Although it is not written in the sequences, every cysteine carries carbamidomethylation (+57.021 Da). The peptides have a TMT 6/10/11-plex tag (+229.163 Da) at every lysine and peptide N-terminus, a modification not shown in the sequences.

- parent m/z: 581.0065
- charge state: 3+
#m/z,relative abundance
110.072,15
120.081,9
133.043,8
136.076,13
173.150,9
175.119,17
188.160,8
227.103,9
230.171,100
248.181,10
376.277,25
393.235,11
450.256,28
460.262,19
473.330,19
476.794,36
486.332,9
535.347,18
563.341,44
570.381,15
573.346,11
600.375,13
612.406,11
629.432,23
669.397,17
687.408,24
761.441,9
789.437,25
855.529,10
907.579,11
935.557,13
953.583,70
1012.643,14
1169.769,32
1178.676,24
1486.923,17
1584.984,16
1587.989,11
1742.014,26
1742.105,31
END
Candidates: {"YGIPEPPEPKR": "confident, 99%"}
Calculated monoisotopic mass: 1739.9976 Da | Precursor mass error: +0.0 ppm | Matched intensity: 46% | Cleavages seen: 7 of 10 | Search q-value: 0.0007
Fragment matches: 136.076 Imm-Y; 175.119 y_1; 230.171 intact tag; 393.235 b_1; 450.256 b_2; 476.794 y_6(2+); 535.347 a_3; 563.341 b_3; 612.406 y_3-17; 629.432 y_3; 761.441 a_5; 789.437 b_5; 855.529 y_5; 935.557 y_6-17; 1178.676 y_8

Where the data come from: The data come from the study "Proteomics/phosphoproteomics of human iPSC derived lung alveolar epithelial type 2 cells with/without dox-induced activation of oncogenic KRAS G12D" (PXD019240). The analysed material came from Homo sapiens. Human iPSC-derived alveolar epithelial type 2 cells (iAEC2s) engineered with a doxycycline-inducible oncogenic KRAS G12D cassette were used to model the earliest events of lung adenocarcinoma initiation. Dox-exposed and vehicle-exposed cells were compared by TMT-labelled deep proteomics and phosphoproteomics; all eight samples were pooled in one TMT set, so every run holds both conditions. Conditions of this sample: strain: iPSC line with NKX2-1 GFP and SFTPC tdTomato reporters; material: iPSC-derived alveolar epithelial type 2 cells; genotype: doxycycline-inducible KRAS G12D in AAVS1; extract: whole proteome; tmt mix: doxycycline vs vehicle. The protein sample was treated with trypsin for digestion. MS/MS acquired on Q Exactive HF-X. Peaks come from MaxQuant's processed lists, in which most multiply charged fragments are given as 1+.